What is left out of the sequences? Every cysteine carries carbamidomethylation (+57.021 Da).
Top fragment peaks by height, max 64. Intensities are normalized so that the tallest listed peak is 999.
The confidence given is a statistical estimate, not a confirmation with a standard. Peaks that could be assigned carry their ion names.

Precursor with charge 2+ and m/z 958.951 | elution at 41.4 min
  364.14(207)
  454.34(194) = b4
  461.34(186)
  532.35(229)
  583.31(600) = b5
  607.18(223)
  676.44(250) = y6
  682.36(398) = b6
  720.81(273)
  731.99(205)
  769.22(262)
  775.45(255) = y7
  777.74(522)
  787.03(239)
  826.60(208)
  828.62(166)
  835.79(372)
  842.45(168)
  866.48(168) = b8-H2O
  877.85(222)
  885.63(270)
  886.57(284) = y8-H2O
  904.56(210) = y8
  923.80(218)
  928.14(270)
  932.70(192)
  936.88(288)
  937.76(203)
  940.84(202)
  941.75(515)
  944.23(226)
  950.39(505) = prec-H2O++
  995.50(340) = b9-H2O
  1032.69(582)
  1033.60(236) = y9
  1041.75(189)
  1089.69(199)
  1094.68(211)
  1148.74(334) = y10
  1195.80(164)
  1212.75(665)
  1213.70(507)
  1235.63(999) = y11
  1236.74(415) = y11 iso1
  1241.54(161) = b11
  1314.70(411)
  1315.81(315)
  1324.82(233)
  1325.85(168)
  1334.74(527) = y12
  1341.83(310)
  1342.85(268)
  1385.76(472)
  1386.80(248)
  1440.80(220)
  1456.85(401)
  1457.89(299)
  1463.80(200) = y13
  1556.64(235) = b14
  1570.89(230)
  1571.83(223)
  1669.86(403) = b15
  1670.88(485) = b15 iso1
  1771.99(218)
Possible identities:
1. [+26.0157]-AENLEVSDEEVDAELTK - fairly confident
Mods: an acetaldehyde adduct on the N-terminus; Monoisotopic mass: 1915.8898 Da; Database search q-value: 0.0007; Precursor neutral mass: 1915.887 Da; Residues whose order the peaks leave open: A1-L4, D12-E14, T16-K17

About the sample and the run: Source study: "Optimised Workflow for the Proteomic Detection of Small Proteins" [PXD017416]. The sample material stems from Bacillus subtilis subsp. subtilis str. 168. Protease for the digest: trypsin. Which fragmentation method? CID. The fragment scans are low resolution (about ±0.5 m/z).